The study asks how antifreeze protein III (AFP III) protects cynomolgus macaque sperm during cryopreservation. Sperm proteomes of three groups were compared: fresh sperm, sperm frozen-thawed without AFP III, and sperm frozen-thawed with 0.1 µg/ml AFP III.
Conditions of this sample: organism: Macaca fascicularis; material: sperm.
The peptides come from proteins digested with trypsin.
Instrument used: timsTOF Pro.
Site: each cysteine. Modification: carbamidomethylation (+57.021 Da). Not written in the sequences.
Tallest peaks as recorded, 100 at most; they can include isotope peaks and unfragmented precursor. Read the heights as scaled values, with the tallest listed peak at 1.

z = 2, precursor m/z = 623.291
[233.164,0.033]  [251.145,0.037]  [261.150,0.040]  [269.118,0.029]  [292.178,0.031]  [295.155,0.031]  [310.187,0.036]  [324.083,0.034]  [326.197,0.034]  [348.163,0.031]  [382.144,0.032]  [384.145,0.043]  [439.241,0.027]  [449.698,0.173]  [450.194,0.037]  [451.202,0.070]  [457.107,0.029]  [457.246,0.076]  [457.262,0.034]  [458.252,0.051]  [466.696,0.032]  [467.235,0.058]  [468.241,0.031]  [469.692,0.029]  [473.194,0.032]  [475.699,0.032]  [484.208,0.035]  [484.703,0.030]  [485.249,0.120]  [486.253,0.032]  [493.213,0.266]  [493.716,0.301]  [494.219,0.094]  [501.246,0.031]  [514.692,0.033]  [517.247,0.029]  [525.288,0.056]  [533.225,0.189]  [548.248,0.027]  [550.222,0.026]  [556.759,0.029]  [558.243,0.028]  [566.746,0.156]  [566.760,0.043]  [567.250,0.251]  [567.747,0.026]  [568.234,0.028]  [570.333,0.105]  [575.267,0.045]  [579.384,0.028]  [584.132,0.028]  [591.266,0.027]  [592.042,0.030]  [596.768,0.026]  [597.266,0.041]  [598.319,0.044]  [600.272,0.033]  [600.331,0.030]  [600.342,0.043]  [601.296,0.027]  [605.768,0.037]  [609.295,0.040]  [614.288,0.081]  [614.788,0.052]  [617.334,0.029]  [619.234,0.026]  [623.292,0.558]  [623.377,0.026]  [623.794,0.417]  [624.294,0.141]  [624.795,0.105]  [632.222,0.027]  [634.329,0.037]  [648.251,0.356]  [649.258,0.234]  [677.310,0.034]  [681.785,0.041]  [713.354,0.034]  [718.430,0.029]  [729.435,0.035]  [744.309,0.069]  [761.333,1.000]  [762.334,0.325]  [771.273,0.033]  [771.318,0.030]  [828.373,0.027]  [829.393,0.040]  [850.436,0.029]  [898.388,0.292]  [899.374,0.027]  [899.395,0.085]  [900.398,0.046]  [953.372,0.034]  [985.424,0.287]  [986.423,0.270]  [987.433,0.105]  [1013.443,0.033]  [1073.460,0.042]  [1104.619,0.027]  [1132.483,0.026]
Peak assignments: 533.225 is y4 | 648.251 is y5 | 761.333 is y6 | 898.388 is y7 | 449.698 is y7^2 | 985.424 is y8 | 493.213 is y8^2 | 1132.483 is y9 | 566.746 is y9^2 | 485.249 is b4 | 598.319 is b5 | 713.354 is b6 | 828.373 is b7 | 744.309 is y6-17 | 484.208 is y8-18^2 | 484.703 is y8-17^2 | 558.243 is y9-17^2 | 467.235 is b4-18 | 233.164 is a2 | 570.333 is a5 | 614.288 is precursor-18^2 | 623.292 is precursor^2 | 251.145 is HL internal | 468.241 is b4-18 isotope | 486.253 is b4 isotope | 493.716 is y8^2 isotope | 494.219 is y8^2 2nd isotope | 614.788 is precursor-18^2 isotope | 623.794 is precursor^2 isotope | 624.294 is precursor^2 2nd isotope | 624.795 is precursor^2 3rd isotope | 649.258 is y5 isotope | 762.334 is y6 isotope | 899.395 is y7 isotope | 900.398 is y7 2nd isotope | 986.423 is y8 isotope | 987.433 is y8 2nd isotope
Ranked matches:
1. LFSHLDDNER 99%
Modifications: none
Formula: C53H80N16O19
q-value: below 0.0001
Peptide ends: one end was not made by the enzyme